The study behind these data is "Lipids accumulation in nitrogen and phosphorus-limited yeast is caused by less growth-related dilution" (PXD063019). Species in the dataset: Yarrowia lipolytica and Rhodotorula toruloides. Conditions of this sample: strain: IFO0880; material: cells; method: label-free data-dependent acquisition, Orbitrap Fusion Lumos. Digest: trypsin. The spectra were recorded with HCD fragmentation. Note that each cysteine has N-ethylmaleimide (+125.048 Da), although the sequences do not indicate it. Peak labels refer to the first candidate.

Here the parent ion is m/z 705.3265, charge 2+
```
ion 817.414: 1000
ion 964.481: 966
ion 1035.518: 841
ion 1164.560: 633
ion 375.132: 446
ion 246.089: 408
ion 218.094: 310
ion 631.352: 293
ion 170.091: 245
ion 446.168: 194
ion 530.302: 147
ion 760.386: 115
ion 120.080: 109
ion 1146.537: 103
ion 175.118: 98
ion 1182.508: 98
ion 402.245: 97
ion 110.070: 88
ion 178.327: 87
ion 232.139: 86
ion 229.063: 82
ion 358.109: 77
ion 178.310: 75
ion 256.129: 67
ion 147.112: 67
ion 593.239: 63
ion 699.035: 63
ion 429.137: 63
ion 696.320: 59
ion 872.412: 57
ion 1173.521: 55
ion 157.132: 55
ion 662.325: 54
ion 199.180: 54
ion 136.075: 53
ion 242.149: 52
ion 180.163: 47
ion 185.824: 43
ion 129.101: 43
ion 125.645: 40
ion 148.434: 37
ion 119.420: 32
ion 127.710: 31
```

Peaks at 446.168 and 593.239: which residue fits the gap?
The difference is 147.071, which corresponds to phenylalanine (F), residue mass 147.068.

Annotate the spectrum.
175.118 is y1+ +R, 232.139 is y2+ +G, 402.245 is y4+ +GL, 530.302 is y6+ +GA, 631.352 is y7+ +T, 760.386 is y8+ +E, 817.414 is y9+ +G, 964.481 is y10+ +F, 1035.518 is y11+ +A, 1164.560 is y12+ +E, 246.089 is b2+ +NM, 375.132 is b3+ +E, 446.168 is b4+ +A, 593.239 is b5+ +F, 229.063 is b2-NH3+, 358.109 is b3-NH3+, 429.137 is b4-NH3+, 218.094 is a2+, 696.320 is precursor-H2O++, 242.149 is internal AGL, 120.080 is imm(F)

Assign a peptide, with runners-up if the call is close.
NMEAFGETGAGLGR - 99%

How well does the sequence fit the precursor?
The calculated value is m/z 705.3275, and the resulting error is -1.5 ppm.

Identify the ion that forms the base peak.
m/z 817.414 is due to y9+, that is, the last 9 residues (GETGAGLGR), charge 1+.

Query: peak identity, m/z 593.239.
m/z 593.239 corresponds to b5+, i.e. the first 5 residues (NMEAF), charge 1+.